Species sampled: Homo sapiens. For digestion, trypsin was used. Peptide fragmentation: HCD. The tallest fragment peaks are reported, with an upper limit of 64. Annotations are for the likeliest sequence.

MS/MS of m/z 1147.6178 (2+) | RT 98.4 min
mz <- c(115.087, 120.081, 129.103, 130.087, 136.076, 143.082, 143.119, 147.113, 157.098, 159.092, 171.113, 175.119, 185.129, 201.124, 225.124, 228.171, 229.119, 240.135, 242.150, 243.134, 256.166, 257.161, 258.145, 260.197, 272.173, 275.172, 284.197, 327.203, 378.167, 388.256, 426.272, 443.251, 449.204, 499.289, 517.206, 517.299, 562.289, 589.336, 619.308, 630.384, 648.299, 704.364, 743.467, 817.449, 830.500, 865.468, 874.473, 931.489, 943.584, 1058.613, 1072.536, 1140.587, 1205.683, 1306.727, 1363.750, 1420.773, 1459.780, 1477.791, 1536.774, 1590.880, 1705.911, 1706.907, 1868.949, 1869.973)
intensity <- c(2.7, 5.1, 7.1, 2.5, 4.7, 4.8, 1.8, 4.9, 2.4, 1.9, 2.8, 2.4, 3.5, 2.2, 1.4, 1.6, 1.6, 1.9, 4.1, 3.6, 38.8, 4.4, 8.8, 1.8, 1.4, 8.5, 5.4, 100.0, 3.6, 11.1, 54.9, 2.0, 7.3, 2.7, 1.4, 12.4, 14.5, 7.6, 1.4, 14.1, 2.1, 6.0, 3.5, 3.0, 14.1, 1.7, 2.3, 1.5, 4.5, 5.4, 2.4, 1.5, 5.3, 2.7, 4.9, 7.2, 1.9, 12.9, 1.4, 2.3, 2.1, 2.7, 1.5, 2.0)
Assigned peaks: 115.087 a1, 120.081 F immonium, 129.103 y1-H2O, 130.087 y1-NH3, 136.076 Y immonium, 143.082 b1, 143.119 AV-CO internal, 147.113 y1, 171.113 AV internal, 185.129 IA internal, 201.124 IS internal, 225.124 LE-H2O internal, 228.171 a2, 229.119 DL internal, 242.150 IQ internal, 243.134 LE internal, 256.166 b2, 257.161 y2-H2O, 258.145 y2-NH3, 275.172 y2, 284.197 IAV internal, 327.203 b3, 378.167 VYD internal, 388.256 y3, 426.272 b4, 443.251 SILE internal, 449.204 AVYD internal, 499.289 y4-H2O, 517.299 y4, 589.336 b5, 630.384 y5, 704.364 b6, 743.467 y6, 817.449 b7, 830.500 y7, 874.473 b8, 931.489 b9, 943.584 y8, 1058.613 y9, 1205.683 y10, 1306.727 y11, 1363.750 y12, 1420.773 y13, 1459.780 y14-H2O, 1477.791 y14, 1590.880 y15, 1705.911 y16, 1706.907 y16 13C
Top hit: (carb)-VIAVYDLGGGTFDISILEIQK
P(correct): 99%
Modified residues: carbamylation on the N-terminus
Formula: C105H168N24O33
Calculated monoisotopic mass: 2293.2206 Da
Precursor error: +0.2 ppm
From protein: Stress-70 protein, mitochondrial (HSPA9, P38646)
Organism: Homo sapiens
Neutral mass: 2293.221 Da
Order not fixed by the main ion series: none